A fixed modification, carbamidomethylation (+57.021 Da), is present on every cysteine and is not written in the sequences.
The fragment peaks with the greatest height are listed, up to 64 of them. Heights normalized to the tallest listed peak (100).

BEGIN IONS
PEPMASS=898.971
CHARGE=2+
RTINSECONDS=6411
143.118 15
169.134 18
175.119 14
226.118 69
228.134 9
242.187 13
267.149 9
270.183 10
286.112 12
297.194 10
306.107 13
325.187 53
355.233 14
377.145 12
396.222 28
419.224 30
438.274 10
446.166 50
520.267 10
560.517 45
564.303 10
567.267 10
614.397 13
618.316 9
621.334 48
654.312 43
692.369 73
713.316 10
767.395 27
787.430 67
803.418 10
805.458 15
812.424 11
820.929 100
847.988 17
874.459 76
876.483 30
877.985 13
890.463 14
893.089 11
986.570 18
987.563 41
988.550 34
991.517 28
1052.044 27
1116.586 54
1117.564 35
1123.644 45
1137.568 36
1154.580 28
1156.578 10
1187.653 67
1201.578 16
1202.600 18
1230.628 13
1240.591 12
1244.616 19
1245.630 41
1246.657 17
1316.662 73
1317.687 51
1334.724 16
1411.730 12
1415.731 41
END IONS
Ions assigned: 820.929 y16^2, 874.459 y9, 1316.662 y13, 787.430 y8, 1116.586 y11, 325.187 internal PQV, 654.312 internal PQVAEE, 1415.731 y14, 1245.630 y12, 419.224 y4, 396.222 internal PQVA, 890.463 precursor-NH3^2, 812.424 y16-NH3^2, 520.267 y5
Candidate peptides:
  [+43.0058]-LPQVAEEISGPLTSANK [99%]
PTMs: carbamylation on the N-terminus
Monoisotopic mass: 1795.9316 Da
Organism: Homo sapiens
Order not fixed by the main ion series: P2-Q3, E7-I8, G10-L12, S14-K17

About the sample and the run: Taxonomy: Homo sapiens. The digestion used trypsin. Precursors were fragmented using HCD.